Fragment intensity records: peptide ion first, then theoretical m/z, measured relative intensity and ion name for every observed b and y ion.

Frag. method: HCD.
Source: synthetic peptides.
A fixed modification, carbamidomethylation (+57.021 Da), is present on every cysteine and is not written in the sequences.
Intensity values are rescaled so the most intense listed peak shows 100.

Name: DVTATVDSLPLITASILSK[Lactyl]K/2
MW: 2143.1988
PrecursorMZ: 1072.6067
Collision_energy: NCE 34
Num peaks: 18
147.11 14 y1
215.10 34 b2
316.15 45 b3
347.23 21 y2
387.19 23 b4
434.26 30 y3
488.24 30 b5
547.34 28 y4
660.43 13 y5
678.43 30 y12++
747.46 31 y6
818.50 16 y7
919.55 28 y8
1032.63 16 y9
1145.71 5 y10
1242.77 100 y11
1442.88 6 y13
1557.91 14 y14

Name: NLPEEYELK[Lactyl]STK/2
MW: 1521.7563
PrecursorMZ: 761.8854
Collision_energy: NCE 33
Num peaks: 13
147.11 14 y1
228.13 21 b2
248.16 7 y2
325.19 3 b3
335.19 27 y3
535.31 28 y4
648.32 68 y10++
648.39 33 y5
777.44 22 y6
940.50 47 y7
1069.54 64 y8
1198.58 49 y9
1295.64 100 y10

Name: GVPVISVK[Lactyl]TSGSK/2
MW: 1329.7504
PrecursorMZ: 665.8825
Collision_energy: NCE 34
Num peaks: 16
147.11 11 y1
157.10 5 b2
234.14 3 y2
254.15 8 b3
291.17 5 y3
353.22 5 b4
378.20 10 y4
479.25 18 y5
489.78 4 y9++
587.84 25 y11++
679.36 25 y6
778.43 18 y7
865.46 88 y8
978.55 100 y9
1077.61 24 y10
1174.67 16 y11